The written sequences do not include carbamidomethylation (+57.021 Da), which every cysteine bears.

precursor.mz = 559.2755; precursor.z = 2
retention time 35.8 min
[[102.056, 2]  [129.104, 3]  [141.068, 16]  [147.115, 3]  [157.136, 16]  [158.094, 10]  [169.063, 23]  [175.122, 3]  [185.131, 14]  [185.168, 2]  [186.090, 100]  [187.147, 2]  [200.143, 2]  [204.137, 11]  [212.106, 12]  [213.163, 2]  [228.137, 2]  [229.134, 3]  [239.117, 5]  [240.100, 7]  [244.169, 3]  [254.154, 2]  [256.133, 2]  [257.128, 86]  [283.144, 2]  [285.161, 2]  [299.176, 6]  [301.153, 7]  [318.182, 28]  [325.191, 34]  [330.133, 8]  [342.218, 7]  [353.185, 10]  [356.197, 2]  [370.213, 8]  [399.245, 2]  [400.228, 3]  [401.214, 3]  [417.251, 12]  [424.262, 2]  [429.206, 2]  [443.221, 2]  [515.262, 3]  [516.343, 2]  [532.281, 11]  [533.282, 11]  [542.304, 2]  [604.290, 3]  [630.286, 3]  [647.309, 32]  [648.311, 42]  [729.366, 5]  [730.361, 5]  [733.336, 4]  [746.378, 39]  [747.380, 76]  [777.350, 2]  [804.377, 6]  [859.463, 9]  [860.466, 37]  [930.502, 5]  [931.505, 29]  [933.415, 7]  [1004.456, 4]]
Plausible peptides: {"LAEAEENWR": 0.90}
Calculated monoisotopic mass: 1116.5200 Da
Precursor mass error: +14.7 ppm
Intensity explained: 9%
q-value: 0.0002
Protein's organism: Carnobacterium maltaromaticum
Precursor neutral mass: 1116.536 Da
Peak identities:
- a2, 157.136
- b2, 185.131
- y1-NH3, 158.094
- y7, 933.415
- y6, 804.377
- y8, 1004.456
- y5, 733.336
- y4, 604.290
- y1, 175.122
- immonium E, 102.056
Further peaks fit a co-eluting peptide: ANALVDDVNGK (2+, m/z 558.30): y1 147.115, b2 186.090, y2 204.137, b3 257.128, y3 318.182, b4 370.213, y4 417.251, y5 532.281, y6 647.309, y7 746.378, y8 859.463, y9 930.502

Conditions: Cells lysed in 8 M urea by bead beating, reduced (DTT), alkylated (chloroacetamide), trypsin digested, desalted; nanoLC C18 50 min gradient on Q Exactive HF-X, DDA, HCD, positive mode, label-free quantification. Experimental condition: material: bacterial cells; medium: meat simulation medium; time: exponential growth phase. Digestion protease: trypsin. Acquisition: HCD on Q Exactive HF-X.